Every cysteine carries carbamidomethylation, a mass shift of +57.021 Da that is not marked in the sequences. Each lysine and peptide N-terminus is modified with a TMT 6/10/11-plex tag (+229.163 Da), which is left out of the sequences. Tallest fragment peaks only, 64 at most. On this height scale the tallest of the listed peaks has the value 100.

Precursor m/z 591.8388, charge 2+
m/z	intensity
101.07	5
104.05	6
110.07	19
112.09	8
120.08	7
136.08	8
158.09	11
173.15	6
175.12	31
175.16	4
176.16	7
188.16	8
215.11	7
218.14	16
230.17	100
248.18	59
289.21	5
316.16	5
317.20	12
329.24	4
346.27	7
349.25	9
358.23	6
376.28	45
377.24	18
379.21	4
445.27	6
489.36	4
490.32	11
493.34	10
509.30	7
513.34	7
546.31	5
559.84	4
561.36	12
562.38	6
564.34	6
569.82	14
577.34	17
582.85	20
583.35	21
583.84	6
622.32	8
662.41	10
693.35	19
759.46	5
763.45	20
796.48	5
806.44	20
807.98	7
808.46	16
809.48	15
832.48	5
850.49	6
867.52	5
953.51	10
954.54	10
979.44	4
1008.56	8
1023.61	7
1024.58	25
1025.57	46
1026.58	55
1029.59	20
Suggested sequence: FLATTSTGR
Probability: 99%
Other possibilities: nothing close
Mods: only the fixed ones | Elemental formula: C49[13C]4H88N13[15N]O16 | Calculated mass: 1181.6607 Da | Cleavages seen: 7 of 8 | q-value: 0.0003 | Protein: CACN subunit beta associated regulatory protein (Cbarp, F1MAS1) | Protein positions: 118-126 | Taxon: Rattus norvegicus | Observed mass: 1181.663 Da
Peak assignments: 230.17 intact tag, 175.12 y1, 763.45 b5, 806.44 y8, 693.35 y7, 377.24 b1, 561.36 b3, 158.09 y1-17, 490.32 b2, 662.41 b4, 349.25 a1, 622.32 y6, 112.09 R-17 immonium, 1008.56 b8, 215.11 y2-17, 120.08 F immonium, 850.49 b6, 316.16 y3-17, 832.48 b6-18

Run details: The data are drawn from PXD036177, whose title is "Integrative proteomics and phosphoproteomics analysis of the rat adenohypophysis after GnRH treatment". Sample from Rattus norvegicus. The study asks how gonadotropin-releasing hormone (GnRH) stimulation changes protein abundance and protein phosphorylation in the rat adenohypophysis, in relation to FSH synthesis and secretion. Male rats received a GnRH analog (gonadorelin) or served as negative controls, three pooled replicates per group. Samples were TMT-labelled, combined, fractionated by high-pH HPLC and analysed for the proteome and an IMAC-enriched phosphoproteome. Sample details: material: adenohypophysis; multiplexed conditions: negative control and GnRH (gonadorelin) treated. Enzyme: trypsin. Mass spectrometer: Q Exactive HF. Fragmentation method: HCD.